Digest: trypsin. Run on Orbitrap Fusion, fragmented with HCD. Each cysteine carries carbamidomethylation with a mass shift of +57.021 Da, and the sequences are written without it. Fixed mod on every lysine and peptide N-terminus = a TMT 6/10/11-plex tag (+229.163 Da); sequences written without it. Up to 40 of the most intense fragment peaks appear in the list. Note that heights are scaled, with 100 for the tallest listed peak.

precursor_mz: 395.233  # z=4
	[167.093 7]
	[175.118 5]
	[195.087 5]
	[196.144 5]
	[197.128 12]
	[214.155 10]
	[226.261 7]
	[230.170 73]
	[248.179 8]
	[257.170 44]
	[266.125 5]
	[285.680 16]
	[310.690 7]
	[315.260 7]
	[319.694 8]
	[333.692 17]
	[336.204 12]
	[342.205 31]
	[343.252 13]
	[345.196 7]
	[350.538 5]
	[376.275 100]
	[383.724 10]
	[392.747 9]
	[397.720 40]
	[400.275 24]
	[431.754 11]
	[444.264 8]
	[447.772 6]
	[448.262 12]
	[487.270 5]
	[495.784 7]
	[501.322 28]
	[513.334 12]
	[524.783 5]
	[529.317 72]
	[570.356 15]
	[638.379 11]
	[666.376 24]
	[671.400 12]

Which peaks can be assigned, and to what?
376.275 y1 +K, 513.334 y2 +H, 257.170 y2++, 570.356 y3 +G, 285.680 y3++, 671.400 y4 +T, 336.204 y4++, 392.747 y5++ +L, 350.538 y7+++ +HQ, 343.252 b1 +I, 400.275 b2 +G, 529.317 b3 +E, 666.376 b4 +H, 333.692 b4++, 397.720 b5++ +Q, 447.772 y6-H2O++, 448.262 y6-NH3++, 495.784 b7-H2O++, 524.783 b8-NH3++, 315.260 a1, 501.322 a3, 638.379 a4, 167.093 int(GH-CO), 195.087 int(GH), 266.125 int(HQ), 230.170 tag ion

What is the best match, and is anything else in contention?
IGEHQLTGHK
Confidence in the match: almost certain, 99%